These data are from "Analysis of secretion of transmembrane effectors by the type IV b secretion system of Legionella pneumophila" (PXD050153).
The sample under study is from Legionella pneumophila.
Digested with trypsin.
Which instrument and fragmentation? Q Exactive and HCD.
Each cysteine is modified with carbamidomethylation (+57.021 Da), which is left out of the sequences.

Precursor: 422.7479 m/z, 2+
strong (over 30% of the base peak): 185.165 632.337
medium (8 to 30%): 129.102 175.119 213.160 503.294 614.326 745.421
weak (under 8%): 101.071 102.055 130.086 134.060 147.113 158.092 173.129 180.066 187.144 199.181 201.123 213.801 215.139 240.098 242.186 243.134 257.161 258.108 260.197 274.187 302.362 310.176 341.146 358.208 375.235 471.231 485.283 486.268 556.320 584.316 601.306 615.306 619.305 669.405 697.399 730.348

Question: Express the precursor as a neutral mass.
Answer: 843.481 Da, which is the difference m/z − 1.00728 multiplied by 2.

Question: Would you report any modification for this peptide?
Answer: None.

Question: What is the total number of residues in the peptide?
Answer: 7 residues long.

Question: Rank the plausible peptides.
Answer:
1) VIEQTVR (firm, 99%)

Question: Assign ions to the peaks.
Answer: 101.07 immonium Q | 102.06 immonium E | 158.09 y(1)-NH3 | 173.13 internal TV-CO | 175.12 y(1) | 185.17 a(2) | 201.12 internal TV | 213.16 b(2) | 215.14 internal IE-CO | 240.10 internal EQ-H2O | 243.13 internal IE | 257.16 y(2)-NH3 | 258.11 internal EQ | 274.19 y(2) | 358.21 y(3)-NH3 | 375.24 y(3) | 485.28 y(4)-H2O | 486.27 y(4)-NH3 | 503.29 y(4) | 614.33 y(5)-H2O | 615.31 y(5)-NH3 | 632.34 y(5) | 745.42 y(6)

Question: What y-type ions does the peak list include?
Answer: y1, y2, y3, y4, y5 and y6.

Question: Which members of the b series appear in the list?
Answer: b2.